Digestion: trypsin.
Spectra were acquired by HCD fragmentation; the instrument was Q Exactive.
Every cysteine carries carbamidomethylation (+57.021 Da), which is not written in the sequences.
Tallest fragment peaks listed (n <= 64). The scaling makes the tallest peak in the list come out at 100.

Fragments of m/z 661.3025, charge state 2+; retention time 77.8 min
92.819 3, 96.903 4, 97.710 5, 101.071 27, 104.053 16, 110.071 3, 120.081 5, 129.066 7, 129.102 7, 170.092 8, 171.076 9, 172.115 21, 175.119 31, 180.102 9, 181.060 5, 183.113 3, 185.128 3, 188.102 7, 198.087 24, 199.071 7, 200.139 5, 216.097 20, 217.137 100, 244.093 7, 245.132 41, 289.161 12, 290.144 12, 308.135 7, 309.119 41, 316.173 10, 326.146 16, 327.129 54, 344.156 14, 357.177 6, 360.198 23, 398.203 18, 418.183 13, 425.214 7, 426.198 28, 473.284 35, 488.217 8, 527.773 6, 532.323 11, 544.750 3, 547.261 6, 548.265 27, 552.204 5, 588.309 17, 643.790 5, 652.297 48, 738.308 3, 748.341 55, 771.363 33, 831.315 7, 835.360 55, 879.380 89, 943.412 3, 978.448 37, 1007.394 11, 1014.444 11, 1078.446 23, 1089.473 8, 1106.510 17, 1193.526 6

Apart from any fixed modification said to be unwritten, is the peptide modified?
No, there is none to report.

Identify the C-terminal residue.
Residue: arginine (R).

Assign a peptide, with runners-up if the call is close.
QSQVMCDLANR
ID confidence: confident, 99%

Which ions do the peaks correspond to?
101.071 [a1]; 104.053 [Imm-M]; 175.119 [y1]; 185.128 [internal LA]; 188.102 [a2]; 198.087 [b2-H2O]; 199.071 [b2-NH3]; 216.097 [b2]; 289.161 [y2]; 326.146 [b3-H2O]; 327.129 [b3-NH3]; 344.156 [b3]; 360.198 [y3]; 425.214 [b4-H2O]; 426.198 [b4-NH3]; 473.284 [y4]; 544.750 [y9-H2O++]; 588.309 [y5]; 652.297 [precursor-H2O++]; 748.341 [y6]; 831.315 [b7-H2O]; 879.380 [y7]; 978.448 [y8]; 1089.473 [y9-NH3]; 1106.510 [y9]

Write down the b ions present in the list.
b2 and b3.

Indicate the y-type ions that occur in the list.
y1, y2, y3, y4, y5, y6, y7, y8 and y9.

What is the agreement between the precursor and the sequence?
The computed m/z is 661.3030; the error is therefore -0.8 ppm.

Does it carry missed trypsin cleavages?
Zero.